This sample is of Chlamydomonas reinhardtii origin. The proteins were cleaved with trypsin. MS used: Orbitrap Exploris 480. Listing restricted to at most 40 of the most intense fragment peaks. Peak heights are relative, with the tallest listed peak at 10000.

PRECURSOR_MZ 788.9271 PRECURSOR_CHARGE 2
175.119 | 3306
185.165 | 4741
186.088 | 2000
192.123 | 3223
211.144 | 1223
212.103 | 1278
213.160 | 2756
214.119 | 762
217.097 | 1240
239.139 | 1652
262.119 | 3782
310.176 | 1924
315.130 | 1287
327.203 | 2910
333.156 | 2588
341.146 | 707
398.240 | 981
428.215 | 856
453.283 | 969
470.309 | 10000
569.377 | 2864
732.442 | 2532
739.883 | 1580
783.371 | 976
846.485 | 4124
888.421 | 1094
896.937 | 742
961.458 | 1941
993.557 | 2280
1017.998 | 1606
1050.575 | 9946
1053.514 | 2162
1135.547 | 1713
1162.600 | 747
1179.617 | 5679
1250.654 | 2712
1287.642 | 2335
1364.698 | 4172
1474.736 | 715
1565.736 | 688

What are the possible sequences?
1. IVNAEGFNYVPVVR (prob. 0.99)

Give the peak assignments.
175.119: y1, 470.309: y4, 569.377: y5, 732.442: y6, 846.485: y7, 993.557: y8, 1050.575: y9, 1179.617: y10, 1250.654: y11, 1364.698: y12, 213.160: b2, 327.203: b3, 398.240: b4, 453.283: y4-NH3, 1162.600: y10-NH3, 310.176: b3-NH3, 185.165: a2, 186.088: int(NA), 214.119: int(VN), 262.119: int(FN), 315.130: int(NAE)